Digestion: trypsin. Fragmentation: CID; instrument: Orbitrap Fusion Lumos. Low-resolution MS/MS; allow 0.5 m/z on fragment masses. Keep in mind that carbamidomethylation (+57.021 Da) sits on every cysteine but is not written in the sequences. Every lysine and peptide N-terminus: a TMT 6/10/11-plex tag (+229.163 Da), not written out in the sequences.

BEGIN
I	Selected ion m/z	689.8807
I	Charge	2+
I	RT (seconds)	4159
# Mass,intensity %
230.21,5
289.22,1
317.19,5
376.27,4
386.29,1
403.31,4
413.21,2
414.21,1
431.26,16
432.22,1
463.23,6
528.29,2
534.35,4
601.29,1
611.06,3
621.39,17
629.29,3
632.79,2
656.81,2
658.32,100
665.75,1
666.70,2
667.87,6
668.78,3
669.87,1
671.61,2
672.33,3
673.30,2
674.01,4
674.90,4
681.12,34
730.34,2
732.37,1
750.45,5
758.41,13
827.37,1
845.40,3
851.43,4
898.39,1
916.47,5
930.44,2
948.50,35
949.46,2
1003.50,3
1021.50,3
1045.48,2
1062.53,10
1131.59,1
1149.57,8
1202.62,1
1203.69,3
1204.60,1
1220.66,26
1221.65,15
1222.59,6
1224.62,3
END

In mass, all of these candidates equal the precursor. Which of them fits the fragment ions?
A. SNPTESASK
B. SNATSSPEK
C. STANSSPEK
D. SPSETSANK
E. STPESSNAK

A, that is, SNPTESASK. How many b and y ions match? 16 for A, 6 for B, 4 for C, 5 for D and 4 for E.

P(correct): 0.99
Fragment ions: y1 (376.27), y2 (463.23), y3 (534.35), y4 (621.39), y5 (750.45), y6 (851.43), y7 (948.50), y8 (1062.53), b1 (317.19), b2 (431.26), b3 (528.29), b4 (629.29), b5 (758.41), b6 (845.40), b7 (916.47), b8 (1003.50), y7-H2O (930.44), b2-H2O (413.21), b6-H2O (827.37), b7-H2O (898.39), a1 (289.22), a2 (403.31), a5 (730.34), parent-H2O^2 (681.12), b2 13C (432.22), y7 13C (949.46)